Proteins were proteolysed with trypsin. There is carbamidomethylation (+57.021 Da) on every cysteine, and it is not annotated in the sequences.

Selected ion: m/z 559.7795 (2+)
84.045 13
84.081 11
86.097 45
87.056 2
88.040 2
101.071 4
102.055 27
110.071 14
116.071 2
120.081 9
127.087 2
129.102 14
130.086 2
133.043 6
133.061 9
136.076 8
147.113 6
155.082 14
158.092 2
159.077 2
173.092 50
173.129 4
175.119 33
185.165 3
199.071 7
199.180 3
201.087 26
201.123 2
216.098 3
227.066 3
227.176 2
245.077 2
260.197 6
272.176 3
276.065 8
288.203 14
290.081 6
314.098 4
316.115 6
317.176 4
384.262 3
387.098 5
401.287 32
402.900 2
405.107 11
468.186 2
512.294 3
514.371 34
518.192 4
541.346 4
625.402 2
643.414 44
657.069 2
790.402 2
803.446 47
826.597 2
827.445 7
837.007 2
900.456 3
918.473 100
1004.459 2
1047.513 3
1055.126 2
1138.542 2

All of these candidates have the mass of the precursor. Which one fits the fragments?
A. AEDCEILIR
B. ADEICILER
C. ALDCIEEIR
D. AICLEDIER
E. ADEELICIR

A - AEDCEILIR. Matched b and y ion counts: 10 for A, 4 for B, 3 for C, 2 for D and 5 for E.

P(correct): 0.99
What each peak is: y1 +R (175.119), y2 +I (288.203), y3 +L (401.287), y4 +I (514.371), y5 +E (643.414), y6 +C (803.446), y7 +D (918.473), y8 +E (1047.513), b2 +AE (201.087), b3 +D (316.115), y1-NH3 (158.092), y3-NH3 (384.262), y5-H2O (625.402), y7-H2O (900.456), a2 (173.092), int(IL-CO) (199.180), int(ED-H2O) (227.066), int(IL) (227.176), int(ED) (245.077), int(DC) (276.065), int(CE) (290.081), int(EDC-H2O) (387.098), int(EDC) (405.107), int(DCEI) (518.192), immonium E-H2O (84.045), immonium L/I (86.097), immonium D (88.040), immonium E (102.055), immonium C(cam) (133.043)